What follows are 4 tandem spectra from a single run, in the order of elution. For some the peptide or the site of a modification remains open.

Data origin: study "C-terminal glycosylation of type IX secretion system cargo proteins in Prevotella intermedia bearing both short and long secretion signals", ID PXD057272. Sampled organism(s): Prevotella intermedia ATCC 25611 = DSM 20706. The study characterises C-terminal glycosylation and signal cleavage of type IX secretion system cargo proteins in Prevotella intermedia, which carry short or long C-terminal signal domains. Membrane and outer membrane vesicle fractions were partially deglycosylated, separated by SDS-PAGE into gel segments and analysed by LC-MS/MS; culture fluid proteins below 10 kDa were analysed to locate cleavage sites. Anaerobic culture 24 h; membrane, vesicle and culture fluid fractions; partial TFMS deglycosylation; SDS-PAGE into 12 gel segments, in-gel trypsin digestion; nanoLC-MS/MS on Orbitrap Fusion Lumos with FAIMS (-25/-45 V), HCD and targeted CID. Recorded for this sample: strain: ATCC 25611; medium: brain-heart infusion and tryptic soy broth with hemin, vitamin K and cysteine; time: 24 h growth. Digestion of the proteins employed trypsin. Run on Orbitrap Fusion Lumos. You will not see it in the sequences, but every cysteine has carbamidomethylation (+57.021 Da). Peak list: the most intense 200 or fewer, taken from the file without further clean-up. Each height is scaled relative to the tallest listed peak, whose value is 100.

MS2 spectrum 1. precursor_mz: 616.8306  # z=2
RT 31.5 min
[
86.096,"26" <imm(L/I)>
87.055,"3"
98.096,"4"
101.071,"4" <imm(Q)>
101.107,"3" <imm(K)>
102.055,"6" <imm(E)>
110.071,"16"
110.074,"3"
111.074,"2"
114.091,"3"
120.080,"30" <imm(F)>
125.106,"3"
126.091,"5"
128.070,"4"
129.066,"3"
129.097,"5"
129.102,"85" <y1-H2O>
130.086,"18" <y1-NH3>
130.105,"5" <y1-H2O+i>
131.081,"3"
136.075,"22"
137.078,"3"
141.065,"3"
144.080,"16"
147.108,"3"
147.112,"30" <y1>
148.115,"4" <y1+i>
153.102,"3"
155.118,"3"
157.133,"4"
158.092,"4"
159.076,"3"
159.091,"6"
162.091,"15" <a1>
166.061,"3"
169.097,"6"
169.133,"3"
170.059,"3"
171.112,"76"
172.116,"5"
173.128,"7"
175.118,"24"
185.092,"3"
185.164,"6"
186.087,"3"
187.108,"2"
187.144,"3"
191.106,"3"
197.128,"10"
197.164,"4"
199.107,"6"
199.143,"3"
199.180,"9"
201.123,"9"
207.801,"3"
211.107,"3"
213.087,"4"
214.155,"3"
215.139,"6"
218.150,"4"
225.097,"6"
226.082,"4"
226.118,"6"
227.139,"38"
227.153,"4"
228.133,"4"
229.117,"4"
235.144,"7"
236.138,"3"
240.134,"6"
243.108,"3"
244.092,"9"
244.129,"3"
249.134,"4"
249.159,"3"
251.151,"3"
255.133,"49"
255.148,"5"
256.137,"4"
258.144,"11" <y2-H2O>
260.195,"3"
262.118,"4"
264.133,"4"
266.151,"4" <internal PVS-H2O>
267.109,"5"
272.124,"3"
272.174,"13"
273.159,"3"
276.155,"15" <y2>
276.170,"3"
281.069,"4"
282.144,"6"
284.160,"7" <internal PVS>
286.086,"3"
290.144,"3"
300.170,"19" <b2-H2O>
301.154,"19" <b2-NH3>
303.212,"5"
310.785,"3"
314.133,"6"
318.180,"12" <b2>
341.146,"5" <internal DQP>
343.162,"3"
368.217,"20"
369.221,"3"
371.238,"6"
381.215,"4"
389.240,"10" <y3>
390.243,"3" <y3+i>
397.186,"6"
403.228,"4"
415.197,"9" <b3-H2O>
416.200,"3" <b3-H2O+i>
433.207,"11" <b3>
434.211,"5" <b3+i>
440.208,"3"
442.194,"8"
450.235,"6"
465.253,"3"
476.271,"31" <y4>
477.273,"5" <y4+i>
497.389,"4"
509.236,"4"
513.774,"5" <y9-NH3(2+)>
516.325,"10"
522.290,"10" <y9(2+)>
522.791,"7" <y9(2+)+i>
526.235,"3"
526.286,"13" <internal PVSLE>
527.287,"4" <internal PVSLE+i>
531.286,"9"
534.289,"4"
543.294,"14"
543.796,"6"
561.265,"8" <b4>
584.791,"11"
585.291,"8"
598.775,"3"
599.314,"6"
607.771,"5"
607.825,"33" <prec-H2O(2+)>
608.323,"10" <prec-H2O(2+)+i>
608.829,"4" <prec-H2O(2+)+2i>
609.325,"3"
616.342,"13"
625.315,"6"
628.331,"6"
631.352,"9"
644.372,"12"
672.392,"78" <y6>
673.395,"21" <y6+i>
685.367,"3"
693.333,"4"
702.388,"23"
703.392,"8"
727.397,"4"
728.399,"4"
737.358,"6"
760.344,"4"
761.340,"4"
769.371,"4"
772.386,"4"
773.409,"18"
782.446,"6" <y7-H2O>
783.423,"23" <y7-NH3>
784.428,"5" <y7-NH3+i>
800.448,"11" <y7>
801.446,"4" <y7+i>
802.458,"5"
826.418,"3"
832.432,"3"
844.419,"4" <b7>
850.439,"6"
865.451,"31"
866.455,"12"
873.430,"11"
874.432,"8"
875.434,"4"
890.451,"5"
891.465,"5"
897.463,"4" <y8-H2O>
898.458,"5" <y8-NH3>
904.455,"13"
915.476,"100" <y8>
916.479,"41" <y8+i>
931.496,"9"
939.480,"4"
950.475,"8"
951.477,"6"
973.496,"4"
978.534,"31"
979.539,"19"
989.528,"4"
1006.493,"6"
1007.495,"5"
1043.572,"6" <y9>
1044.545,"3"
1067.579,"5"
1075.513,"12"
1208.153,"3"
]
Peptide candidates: {"[+42.0106]-FKDQPVSLEK": 0.80, "something unlisted": 0.20}

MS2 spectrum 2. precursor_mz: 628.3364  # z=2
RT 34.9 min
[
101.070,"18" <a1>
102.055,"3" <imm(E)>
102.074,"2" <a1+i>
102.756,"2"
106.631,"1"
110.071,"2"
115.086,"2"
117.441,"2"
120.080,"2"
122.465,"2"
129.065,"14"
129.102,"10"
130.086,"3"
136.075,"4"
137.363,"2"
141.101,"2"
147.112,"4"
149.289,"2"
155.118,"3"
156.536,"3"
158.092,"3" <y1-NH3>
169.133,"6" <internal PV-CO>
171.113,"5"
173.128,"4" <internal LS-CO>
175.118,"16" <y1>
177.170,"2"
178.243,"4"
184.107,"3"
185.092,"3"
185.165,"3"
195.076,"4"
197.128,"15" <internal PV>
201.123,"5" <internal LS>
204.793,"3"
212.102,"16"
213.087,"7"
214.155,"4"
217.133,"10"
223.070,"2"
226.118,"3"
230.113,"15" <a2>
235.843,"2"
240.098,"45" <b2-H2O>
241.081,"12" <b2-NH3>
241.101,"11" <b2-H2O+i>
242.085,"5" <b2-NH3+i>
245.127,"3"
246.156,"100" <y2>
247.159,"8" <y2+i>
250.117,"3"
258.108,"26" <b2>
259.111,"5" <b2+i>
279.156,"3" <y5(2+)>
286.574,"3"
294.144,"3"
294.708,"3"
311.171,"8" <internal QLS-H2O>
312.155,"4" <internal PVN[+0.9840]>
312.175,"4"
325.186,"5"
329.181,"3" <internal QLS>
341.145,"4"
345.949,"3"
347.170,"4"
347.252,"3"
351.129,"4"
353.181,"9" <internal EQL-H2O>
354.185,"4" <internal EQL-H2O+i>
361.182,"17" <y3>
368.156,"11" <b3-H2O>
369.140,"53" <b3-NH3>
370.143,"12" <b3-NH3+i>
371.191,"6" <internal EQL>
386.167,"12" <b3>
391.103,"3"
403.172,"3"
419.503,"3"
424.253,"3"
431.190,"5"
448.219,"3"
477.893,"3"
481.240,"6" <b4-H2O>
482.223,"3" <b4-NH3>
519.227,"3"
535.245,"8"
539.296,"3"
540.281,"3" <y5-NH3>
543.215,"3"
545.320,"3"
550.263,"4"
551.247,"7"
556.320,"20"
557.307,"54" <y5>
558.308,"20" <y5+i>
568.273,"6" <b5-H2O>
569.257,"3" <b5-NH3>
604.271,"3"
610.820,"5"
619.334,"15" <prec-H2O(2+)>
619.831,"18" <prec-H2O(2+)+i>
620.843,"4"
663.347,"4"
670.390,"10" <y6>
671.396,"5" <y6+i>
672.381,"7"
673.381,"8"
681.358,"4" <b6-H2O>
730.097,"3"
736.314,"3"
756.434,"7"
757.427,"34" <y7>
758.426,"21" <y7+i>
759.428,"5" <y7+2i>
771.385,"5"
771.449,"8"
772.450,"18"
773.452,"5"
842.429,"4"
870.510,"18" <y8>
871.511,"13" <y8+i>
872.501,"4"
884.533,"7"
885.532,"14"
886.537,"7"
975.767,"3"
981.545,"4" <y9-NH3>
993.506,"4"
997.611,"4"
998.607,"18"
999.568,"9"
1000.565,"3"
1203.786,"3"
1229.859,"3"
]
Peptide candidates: {"QEQLSIPVN[+0.9840]AR": 0.75, "QEQISIPVN[+0.9840]AR": 0.20}
The sequence fits with Ile and with Leu.

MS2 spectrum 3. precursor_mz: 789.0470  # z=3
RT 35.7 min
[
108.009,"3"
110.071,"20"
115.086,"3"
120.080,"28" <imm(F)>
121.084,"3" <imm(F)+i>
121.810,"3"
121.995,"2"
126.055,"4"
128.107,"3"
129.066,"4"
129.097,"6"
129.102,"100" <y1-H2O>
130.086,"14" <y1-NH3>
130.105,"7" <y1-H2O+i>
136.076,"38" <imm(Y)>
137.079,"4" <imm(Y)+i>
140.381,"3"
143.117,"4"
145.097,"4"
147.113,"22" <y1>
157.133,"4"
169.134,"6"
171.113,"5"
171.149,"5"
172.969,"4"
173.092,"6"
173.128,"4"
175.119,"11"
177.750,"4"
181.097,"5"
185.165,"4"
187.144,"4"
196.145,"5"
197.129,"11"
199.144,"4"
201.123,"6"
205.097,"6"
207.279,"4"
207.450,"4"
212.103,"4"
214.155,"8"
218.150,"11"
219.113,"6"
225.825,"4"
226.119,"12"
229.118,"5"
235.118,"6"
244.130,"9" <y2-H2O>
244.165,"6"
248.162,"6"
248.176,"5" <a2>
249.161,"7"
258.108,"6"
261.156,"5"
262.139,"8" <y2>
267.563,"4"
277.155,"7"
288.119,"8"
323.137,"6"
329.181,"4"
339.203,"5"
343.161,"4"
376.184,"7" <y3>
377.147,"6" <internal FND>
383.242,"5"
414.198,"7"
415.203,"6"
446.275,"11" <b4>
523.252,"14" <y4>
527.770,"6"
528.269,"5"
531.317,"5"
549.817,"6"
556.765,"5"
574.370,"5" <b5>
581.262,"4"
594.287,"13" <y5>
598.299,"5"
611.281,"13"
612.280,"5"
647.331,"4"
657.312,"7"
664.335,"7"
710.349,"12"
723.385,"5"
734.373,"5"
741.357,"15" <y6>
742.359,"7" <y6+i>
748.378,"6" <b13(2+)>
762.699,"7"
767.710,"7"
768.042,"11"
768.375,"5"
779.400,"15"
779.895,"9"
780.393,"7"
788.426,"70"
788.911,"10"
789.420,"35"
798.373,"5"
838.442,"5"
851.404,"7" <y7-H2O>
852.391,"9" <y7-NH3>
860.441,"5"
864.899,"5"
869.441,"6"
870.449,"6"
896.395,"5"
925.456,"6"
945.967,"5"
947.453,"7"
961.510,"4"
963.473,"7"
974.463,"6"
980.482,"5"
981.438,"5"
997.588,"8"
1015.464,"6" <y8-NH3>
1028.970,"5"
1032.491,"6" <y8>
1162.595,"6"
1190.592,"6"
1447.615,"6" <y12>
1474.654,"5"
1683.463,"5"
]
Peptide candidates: {"KFGIKPVM[+15.9949]GEDNYQFAFNDK via the M+1 peak": 0.90}

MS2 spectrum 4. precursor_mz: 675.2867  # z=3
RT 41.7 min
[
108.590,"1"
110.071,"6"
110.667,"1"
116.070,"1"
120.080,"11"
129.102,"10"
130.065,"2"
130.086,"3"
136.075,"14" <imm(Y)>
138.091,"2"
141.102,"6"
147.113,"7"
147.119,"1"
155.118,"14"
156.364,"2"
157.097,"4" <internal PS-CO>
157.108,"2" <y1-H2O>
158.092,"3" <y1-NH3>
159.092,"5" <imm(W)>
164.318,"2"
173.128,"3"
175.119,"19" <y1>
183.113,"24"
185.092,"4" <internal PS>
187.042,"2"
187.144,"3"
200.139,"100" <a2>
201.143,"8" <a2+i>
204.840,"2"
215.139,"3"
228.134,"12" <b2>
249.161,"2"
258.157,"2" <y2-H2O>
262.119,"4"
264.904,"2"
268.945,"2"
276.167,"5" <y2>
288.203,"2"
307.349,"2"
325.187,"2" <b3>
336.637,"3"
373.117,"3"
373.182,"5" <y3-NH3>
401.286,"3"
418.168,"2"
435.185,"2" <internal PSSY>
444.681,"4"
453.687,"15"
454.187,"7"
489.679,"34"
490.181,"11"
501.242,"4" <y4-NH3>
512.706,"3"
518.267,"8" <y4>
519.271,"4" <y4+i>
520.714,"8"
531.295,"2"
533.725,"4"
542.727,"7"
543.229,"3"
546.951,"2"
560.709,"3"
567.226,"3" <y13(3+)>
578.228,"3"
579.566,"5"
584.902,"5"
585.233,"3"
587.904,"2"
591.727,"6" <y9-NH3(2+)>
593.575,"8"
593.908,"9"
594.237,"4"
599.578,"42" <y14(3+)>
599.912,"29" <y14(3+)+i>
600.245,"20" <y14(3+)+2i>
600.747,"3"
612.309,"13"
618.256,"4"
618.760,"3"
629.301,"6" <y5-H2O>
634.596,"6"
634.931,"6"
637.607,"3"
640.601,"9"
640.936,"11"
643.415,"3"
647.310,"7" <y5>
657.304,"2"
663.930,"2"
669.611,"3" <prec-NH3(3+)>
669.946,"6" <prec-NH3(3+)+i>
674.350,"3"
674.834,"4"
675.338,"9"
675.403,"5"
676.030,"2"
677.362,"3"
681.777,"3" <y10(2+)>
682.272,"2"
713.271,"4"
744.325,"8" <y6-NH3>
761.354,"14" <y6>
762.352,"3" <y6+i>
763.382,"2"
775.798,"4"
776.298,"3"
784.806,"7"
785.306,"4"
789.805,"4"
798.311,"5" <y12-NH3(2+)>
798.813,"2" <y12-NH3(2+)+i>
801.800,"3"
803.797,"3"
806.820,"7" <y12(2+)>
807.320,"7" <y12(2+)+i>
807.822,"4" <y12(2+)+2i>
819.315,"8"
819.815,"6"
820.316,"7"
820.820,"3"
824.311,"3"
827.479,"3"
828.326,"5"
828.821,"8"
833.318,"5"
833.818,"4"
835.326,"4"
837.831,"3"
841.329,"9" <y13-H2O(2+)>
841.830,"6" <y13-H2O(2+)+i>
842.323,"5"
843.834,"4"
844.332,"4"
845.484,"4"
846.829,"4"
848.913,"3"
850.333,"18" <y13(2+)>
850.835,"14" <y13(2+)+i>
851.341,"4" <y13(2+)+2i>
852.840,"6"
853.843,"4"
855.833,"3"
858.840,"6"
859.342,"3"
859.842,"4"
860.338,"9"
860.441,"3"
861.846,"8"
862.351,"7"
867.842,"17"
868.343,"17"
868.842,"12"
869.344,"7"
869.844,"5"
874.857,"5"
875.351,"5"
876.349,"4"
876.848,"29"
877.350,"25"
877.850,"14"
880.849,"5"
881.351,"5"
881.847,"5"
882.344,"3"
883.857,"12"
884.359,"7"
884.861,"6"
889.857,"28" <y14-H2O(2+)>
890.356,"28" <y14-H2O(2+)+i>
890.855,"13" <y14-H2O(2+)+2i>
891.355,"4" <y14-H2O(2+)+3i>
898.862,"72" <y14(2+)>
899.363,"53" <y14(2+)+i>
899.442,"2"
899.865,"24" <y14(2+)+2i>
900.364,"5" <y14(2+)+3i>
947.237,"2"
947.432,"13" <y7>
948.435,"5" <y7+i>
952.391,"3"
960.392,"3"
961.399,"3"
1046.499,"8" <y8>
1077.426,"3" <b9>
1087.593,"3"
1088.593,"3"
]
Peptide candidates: {"NLPSSYYDVWNEQNTR plus a calcium ion in place of two protons (+37.947 Da), site not determined": 0.90}